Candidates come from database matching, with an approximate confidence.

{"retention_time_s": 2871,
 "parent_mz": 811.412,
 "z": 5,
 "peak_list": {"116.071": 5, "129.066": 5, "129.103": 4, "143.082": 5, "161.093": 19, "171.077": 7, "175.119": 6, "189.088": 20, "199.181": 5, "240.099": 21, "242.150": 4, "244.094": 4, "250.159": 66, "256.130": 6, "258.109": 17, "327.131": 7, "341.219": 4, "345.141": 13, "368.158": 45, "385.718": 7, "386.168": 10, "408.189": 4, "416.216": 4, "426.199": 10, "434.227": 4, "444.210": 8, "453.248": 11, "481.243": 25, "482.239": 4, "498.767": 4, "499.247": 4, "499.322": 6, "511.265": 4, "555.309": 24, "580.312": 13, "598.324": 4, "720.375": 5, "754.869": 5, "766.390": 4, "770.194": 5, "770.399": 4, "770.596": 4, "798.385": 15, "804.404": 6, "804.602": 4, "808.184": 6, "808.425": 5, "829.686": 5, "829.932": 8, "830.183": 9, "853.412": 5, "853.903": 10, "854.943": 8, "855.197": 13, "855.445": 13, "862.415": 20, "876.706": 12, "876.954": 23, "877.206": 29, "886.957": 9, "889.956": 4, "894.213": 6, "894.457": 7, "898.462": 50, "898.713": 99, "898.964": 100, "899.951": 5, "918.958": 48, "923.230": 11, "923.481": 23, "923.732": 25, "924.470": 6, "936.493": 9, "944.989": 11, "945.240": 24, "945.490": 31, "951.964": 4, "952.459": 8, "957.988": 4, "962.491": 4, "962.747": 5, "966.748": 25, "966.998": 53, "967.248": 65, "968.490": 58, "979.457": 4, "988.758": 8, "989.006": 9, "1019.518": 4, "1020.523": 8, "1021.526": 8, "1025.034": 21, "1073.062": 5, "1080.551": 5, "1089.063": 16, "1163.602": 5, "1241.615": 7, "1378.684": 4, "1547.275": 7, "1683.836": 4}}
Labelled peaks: y1+ 175.119 | y4++ 250.159 | y7++ 385.718 | y9++ 498.767 | y10++ 555.309 | b2+ 189.088 | b17++ 804.404 | b36+++ 1241.615 | y17-NH3++ 951.964 | b2-H2O+ 171.077 | b3-H2O+ 258.109 | b4-H2O+ 345.141 | b5-H2O+ 444.210 | a2+ 161.093 | y17-NH3++ iso1 952.459
Proposed peptide: TSSSVSSTSATIN[Deamidated]GGLRREQLMHQAVEDLPEGVDPARR
Probability correct: 50%
Could also be: something unlisted (50%)
Observed mass: 4052.024 Da

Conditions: The analysed material came from Homo sapiens. Cleaved with trypsin. Fragment ions were generated by HCD.